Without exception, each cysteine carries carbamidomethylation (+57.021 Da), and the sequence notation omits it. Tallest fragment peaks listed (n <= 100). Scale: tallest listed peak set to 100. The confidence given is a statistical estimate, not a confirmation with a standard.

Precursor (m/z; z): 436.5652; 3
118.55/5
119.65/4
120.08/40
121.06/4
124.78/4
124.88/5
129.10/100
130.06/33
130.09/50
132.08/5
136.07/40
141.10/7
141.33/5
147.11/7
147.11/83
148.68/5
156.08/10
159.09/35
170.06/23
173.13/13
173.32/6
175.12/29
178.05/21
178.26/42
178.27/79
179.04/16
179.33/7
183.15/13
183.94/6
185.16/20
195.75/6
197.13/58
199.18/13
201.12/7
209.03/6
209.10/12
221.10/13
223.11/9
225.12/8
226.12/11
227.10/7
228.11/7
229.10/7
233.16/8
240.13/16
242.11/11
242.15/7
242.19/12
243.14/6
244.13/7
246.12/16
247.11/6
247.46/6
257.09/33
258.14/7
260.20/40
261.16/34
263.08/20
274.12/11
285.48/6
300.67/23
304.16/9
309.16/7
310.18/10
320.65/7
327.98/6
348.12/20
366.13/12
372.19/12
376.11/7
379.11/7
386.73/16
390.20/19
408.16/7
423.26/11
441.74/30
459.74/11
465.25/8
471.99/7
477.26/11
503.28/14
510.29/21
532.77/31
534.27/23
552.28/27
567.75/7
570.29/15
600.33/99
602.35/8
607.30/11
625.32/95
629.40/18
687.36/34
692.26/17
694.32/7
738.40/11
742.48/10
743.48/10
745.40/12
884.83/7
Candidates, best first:
1) EKPAGSIDSYLK (confident, 99%)
Molecular formula: C58H94N14O20; Monoisotopic mass: 1306.6769 Da; Explained intensity: 32%; Bonds covered: 7 of 11; From protein: KIAA0513 (KIAA0513, A0A8I5NQW3); Residues: 203-214; Neutral mass: 1306.674 Da; Order not shown by the fragments: E1-K2, P3-S6
Interpreted peaks: {"147.11": "y1", "260.20": "y2", "423.26": "y3", "510.29": "y4", "625.32": "y5", "738.40": "y6", "258.14": "b2", "570.29": "b6", "129.10": "y1-H2O", "130.09": "y1-NH3", "242.19": "y2-H2O", "607.30": "y5-H2O", "240.13": "b2-H2O", "465.25": "b5-H2O", "552.28": "b6-H2O", "226.12": "internal PAG", "348.12": "internal DSY-H2O", "366.13": "internal DSY", "136.07": "Y immonium"}
Further peaks fit a co-eluting peptide: WSPLENK [z=2] - y2 261.16, b2 274.12, y3 390.20, y4 503.28, y5 600.33, y6 687.36

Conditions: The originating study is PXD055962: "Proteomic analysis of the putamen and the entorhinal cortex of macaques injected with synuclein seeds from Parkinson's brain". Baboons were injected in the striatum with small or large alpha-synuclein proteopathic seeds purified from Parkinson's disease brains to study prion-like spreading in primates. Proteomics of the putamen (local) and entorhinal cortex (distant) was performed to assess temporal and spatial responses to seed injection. Conditions of this sample: organism: Papio (baboon). Peptides were produced with trypsin as the protease. These are HCD spectra acquired on Orbitrap Fusion Lumos.